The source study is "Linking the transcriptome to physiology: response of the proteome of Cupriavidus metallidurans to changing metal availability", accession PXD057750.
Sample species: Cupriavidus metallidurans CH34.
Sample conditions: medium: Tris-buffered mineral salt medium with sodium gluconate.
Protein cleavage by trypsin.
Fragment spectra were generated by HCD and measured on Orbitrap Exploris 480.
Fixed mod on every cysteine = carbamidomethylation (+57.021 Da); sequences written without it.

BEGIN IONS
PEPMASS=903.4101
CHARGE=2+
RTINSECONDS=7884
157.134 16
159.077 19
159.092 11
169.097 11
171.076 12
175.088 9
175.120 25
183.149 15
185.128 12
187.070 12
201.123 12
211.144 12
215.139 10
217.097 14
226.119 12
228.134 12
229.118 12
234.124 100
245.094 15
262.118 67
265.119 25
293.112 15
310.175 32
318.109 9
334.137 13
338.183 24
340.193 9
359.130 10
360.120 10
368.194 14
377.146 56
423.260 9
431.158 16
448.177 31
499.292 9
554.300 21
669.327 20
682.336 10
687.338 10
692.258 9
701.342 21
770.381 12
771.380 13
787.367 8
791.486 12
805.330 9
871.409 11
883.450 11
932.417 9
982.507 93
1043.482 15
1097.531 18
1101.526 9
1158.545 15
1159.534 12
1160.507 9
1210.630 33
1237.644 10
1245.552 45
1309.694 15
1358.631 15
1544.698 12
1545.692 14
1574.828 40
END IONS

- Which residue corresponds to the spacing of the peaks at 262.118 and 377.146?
  The two peaks differ by 115.028; this matches aspartate (D), residue mass 115.027.

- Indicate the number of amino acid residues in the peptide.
  A total of 15 residues.

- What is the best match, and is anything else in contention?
  NFDALSDCLTDMIYK (high)

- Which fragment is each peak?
  a(2) (234.124); b(2) (262.118); b(3) (377.146); y(10) (1245.552); y(2) (310.175); b(4) (448.177); y(4) (554.300); y(5) (669.327); int DA-CO (159.077); b(4)-NH3 (431.158); int AL-CO (157.134); y(8) (1043.482); b(2)-NH3 (245.094); y(11) (1358.631); y(13) M+1 (1545.692); int FDA (334.137); int AL (185.128); y(6) (770.381); int LS (201.123); y(13) (1544.698); int DA (187.070); y(7) (883.450); b(3)-H2O (359.130); b(3)-NH3 (360.120); int LT (215.139); y(3) (423.260)